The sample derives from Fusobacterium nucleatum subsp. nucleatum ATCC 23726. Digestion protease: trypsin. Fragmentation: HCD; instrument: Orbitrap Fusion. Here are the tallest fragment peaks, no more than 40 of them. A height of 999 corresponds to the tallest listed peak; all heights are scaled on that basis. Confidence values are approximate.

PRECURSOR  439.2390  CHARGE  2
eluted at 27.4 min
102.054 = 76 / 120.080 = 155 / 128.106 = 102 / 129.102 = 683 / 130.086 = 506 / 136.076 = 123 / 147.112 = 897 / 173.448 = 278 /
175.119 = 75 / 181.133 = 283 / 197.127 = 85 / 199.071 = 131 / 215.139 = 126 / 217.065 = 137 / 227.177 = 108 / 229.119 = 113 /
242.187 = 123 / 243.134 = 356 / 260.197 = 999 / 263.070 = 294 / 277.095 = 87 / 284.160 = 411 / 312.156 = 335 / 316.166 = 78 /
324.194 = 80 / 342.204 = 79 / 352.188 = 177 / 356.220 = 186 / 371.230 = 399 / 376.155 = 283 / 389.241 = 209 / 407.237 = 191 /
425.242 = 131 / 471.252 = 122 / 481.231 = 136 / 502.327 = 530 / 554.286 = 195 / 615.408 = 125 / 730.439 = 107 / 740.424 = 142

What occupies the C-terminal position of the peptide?
Lysine (K).

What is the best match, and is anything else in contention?
M[Oxidation]DILEIK, probability 99%

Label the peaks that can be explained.
102.054 is immonium E | 129.102 is y1-H2O | 130.086 is y1-NH3 | 147.112 is y1 | 199.071 is b2-CH4SO | 215.139 is int. LE-CO | 227.177 is int. IL | 229.119 is int. DI | 242.187 is y2-H2O | 243.134 is int. LE | 260.197 is y2 | 263.070 is b2 | 312.156 is b3-CH4SO | 342.204 is int. DIL | 356.220 is int. ILE | 371.230 is y3-H2O | 376.155 is b3 | 389.241 is y3 | 425.242 is b4-CH4SO | 502.327 is y4 | 554.286 is b5-CH4SO | 615.408 is y5 | 730.439 is y6

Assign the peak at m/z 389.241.
That's y3 at m/z 389.241, in other words the last 3 residues (EIK), charge 1+.

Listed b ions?
b2 and b3.

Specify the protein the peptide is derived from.
Peptide chain release factor 2 (prfB, A0AAX3MCE1), residues 1 to 7.